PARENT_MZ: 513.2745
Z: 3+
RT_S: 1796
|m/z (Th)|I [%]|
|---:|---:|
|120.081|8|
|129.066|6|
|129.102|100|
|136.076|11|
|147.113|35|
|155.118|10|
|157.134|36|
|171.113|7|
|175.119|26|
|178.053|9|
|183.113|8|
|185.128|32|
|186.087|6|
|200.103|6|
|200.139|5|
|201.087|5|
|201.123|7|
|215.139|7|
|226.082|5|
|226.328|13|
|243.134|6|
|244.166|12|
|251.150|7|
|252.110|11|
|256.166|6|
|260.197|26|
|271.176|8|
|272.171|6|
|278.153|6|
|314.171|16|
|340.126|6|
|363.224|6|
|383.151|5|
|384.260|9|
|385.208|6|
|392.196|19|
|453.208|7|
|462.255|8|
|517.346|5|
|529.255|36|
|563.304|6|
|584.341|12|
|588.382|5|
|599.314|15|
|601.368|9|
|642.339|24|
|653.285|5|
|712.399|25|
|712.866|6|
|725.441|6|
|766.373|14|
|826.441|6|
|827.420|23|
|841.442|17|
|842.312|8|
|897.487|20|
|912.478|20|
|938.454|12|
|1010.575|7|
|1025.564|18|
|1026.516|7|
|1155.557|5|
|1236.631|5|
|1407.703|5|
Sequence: LGNQDLGDHATLKR
Assignment confidence: strong
Modifications: none | Elemental formula: C64H108N22O22 | Precursor error: +0.5 ppm | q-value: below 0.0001 | Measured neutral mass: 1536.802 Da | Residues the ladder does not order: N3-Q4, G7-D8, T11-K13
Peak identities: 175.12: y1 | 897.49: y8 | 171.11: b2 | 1010.58: y9 | 712.87: y13++ | 725.44: y6 | 363.22: y6++ | 563.30: y10++ | 517.35: y4 | 1407.70: y13-NH3 | 588.38: y5 | 1236.63: y11-NH3 | 200.14: y3-NH3++
Looks chimeric with: LAELHSDLK, charge 2, m/z 513.28; its peaks: 147.11: y1 | 185.13: b2 | 260.20: y2 | 314.17: b3 | 462.26: y4 | 599.31: y5 | 712.40: y6 | 766.37: b7 | 841.44: y7 | 912.48: y8

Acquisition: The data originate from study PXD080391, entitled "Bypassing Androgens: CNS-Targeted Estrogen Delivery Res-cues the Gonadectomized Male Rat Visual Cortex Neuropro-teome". The sample comes from Rattus norvegicus. The sample: strain: Brown Norway; material: visual cortex. Protease for the digest: trypsin. Spectra were acquired on Orbitrap Exploris 480.